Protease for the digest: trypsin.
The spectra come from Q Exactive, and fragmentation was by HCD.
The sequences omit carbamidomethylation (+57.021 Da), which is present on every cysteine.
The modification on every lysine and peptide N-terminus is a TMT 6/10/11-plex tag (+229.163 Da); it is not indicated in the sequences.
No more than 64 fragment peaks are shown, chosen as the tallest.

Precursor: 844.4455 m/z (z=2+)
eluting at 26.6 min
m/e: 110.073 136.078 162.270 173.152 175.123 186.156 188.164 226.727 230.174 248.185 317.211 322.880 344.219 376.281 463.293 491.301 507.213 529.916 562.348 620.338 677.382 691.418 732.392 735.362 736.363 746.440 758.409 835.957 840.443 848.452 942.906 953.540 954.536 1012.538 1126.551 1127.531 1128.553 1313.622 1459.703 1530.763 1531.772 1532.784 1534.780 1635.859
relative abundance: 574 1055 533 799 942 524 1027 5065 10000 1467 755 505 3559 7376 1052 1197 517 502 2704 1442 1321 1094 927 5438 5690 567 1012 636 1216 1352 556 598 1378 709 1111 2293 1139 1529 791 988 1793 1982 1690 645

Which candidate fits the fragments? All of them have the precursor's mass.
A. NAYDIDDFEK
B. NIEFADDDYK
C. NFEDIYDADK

Answer: C, NFEDIYDADK.

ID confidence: firm
Annotation: 230.174 [tag ion], 376.281 [y1], 735.362 [b4], 344.219 [b1], 562.348 [y3], 620.338 [b3], 848.452 [b5], 677.382 [y4], 840.443 [y5], 491.301 [b2], 1126.551 [b7], 136.078 [immonium Y], 463.293 [a2], 835.957 [precursor-NH3++], 953.540 [y6], 507.213 [DIYD internal]